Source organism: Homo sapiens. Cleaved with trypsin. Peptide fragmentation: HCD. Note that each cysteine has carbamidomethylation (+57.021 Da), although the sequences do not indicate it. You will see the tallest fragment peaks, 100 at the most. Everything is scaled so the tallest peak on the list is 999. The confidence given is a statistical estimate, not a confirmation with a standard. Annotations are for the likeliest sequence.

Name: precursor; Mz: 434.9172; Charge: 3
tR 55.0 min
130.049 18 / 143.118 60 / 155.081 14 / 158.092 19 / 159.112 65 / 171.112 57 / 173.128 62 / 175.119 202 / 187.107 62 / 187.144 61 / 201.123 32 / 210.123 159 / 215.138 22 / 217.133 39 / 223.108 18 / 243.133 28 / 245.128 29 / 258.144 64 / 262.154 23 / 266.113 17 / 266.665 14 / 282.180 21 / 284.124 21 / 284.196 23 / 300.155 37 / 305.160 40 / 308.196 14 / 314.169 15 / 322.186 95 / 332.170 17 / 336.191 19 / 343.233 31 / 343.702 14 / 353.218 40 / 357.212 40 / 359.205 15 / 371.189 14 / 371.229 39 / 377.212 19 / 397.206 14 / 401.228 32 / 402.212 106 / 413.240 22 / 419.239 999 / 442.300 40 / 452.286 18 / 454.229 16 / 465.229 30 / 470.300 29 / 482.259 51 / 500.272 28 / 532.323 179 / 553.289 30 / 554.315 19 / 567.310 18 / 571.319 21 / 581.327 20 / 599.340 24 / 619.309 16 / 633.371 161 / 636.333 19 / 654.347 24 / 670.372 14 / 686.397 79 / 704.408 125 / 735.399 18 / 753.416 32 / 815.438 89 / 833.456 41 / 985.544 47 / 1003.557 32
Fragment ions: [(143.118, "LG-28 internal"), (158.092, "y1-17"), (159.112, "a2"), (171.112, "LG internal"), (173.128, "SL-28 internal"), (175.119, "y1"), (187.107, "b2"), (187.144, "TL-28 internal"), (201.123, "SL internal"), (210.123, "y3^2+"), (215.138, "TL internal"), (217.133, "PF-28 internal"), (243.133, "LE internal"), (245.128, "PF internal"), (258.144, "SLG internal"), (266.665, "y4^2+"), (282.180, "b3-18"), (284.196, "LGL internal"), (300.155, "GLE internal"), (305.160, "y2-17"), (314.169, "LEA internal"), (322.186, "y2"), (343.702, "y6-18^2+"), (357.212, "b4"), (371.189, "GLEA internal"), (371.229, "SLGL internal"), (401.228, "y3-18"), (402.212, "y3-17"), (413.240, "LGLE internal"), (419.239, "y3"), (442.300, "a5"), (452.286, "b5-18"), (470.300, "b5"), (532.323, "y4"), (581.327, "b6-18"), (599.340, "b6"), (633.371, "y5"), (670.372, "b7"), (686.397, "y6-18"), (704.408, "y6"), (753.416, "b8-18"), (815.438, "y7-18"), (833.456, "y7"), (985.544, "y9-18"), (1003.557, "y9")]
First choice: VSLGLEATLPFR, confident, 99%
PTMs: none
Share of listed intensity explained: 86%
Bond coverage: 10 of 11
Protein match: Protocadherin alpha-C2 (PCDHAC2, Q9Y5I4)